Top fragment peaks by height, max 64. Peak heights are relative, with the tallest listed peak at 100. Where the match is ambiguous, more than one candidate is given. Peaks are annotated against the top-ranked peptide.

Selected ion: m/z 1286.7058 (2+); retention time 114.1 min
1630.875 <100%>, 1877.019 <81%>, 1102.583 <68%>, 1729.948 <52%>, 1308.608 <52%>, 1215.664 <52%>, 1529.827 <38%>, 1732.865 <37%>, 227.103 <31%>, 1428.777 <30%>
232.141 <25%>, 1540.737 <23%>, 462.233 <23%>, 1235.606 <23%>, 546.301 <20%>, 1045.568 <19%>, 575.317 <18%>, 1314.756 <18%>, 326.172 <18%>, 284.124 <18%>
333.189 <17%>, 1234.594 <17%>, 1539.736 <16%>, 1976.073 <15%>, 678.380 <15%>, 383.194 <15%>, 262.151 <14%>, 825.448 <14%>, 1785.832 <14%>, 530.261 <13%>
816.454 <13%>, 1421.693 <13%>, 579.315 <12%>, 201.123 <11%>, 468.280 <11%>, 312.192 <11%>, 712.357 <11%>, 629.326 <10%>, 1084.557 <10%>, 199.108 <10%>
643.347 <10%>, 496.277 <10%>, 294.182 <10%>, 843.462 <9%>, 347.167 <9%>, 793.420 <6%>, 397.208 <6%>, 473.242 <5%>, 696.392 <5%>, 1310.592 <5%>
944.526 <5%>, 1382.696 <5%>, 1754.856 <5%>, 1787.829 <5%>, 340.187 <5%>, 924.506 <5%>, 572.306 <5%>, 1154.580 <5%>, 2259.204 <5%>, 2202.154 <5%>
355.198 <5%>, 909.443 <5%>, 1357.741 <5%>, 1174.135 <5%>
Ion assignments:
1630.875: y15
1877.019: y17
1102.583: y10
1729.948: y16
1215.664: y11
1529.827: y14
227.103: internal PE
1428.777: y13
462.233: y4
1045.568: y9
575.317: y5
1314.756: y12
326.172: internal PEV
284.124: internal GPE
333.189: y3
1976.073: y18
678.380: b7-18
383.194: internal GPEV
262.151: y2
825.448: b8-18
816.454: y7
579.315: b6-18
201.123: b2
468.280: b5
1084.557: y10-18
199.108: internal PE-28
843.462: b8
397.208: internal LGPE
473.242: internal PEVF
696.392: b7
944.526: y8
924.506: b9-18
572.306: internal PEVFV
2259.204: y21
2202.154: y20
1357.741: b13
Proposed sequence: SILGPEVFVTTNVLGTQQLLEASR, high
Formula: C114H190N30O37
Theoretical neutral mass: 2571.3908 Da
Precursor mass error: +2.4 ppm
Cleavages seen: 20 of 23
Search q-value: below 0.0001
Stretches of unproven order: S1-I2, Q18-L19, S23-R24
Probably co-isolated: LMGIDWTDVGTFPEVTFDGSNLR [z=2] - b5 530.261, y5 546.301, y8 909.443, y14 1539.736

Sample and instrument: The sample is from Myxococcus xanthus DK 1622. Sample conditions: strain: DK1622 derivative. Proteolysis was carried out with trypsin. Spectra were acquired on Q Exactive.